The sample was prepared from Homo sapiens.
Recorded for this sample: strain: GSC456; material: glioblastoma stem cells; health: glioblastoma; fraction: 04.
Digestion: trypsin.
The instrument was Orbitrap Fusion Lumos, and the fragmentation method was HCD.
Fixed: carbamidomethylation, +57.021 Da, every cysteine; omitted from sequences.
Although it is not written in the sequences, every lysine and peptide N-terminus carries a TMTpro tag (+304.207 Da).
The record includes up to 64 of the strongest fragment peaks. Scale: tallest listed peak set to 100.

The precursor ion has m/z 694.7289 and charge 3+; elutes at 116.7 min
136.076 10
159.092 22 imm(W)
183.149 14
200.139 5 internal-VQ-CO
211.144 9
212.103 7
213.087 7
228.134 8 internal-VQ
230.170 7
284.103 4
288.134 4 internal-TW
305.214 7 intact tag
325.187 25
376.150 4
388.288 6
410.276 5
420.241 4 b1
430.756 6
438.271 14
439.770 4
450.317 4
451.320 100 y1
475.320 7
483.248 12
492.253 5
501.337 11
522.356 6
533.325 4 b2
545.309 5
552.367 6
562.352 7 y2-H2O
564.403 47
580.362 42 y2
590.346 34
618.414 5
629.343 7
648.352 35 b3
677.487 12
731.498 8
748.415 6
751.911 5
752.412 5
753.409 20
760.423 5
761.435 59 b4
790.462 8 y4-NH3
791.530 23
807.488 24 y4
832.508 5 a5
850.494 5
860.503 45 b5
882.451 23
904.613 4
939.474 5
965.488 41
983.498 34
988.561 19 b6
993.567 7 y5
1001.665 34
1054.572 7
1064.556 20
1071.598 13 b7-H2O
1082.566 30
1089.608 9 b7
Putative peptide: DLDLVQTWNLEK
Chance of being right: 99%
Modified residues: only the fixed ones | Formula: C82[13C]14H154N18[15N]4O28 | Intensity explained: 43% | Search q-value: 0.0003 | Source protein: Microtubule-actin cross-linking factor 1, isoforms 1/2/3/4/5 (MACF1, Q9UPN3) | Taxon: Homo sapiens | Observed mass: 2081.165 Da